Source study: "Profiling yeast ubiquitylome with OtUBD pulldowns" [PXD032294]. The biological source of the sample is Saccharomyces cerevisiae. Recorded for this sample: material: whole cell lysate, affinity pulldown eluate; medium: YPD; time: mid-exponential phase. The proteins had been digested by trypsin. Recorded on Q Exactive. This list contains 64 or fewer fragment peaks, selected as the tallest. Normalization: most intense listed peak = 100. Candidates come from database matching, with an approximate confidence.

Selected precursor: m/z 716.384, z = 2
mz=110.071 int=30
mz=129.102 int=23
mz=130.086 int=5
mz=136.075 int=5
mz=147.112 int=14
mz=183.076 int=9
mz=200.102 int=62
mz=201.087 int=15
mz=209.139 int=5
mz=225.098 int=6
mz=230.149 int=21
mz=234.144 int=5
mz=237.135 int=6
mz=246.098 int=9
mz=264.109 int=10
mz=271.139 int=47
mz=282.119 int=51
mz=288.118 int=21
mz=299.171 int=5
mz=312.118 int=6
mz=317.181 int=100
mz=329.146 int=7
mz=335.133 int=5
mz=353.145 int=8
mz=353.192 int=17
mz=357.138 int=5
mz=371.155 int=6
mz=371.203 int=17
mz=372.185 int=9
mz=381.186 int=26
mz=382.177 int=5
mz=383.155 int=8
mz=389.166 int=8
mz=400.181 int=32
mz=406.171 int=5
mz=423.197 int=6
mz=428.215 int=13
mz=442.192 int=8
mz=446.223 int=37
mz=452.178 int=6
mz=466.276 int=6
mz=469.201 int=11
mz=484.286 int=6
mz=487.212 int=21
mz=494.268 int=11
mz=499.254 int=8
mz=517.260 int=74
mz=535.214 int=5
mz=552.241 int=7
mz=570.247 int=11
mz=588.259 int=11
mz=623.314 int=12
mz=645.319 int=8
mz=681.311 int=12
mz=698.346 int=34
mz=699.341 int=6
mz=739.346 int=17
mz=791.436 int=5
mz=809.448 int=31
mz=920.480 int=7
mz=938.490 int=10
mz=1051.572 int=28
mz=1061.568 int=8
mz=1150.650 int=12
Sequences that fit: {"GSHVLEPEVIHSK": 0.99}
Modified residues: none
Theoretical neutral mass: 1430.7518 Da
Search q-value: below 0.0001
Taxon: Saccharomyces cerevisiae
Precursor neutral mass: 1430.753 Da
Residues whose order the peaks leave open: G1-H3, P7-V9
Peak annotations:
282.119 → b3
809.448 → y7
110.071 → H immonium
1051.572 → y9
381.186 → b4
129.102 → y1-H2O
371.203 → y3
353.192 → y3-H2O
147.112 → y1
623.314 → b6
1150.650 → y10
494.268 → b5
264.109 → b3-H2O
938.490 → y8
1061.568 → b10
920.480 → y8-H2O
484.286 → y4
466.276 → y4-H2O
234.144 → y2
130.086 → y1-NH3
791.436 → y7-H2O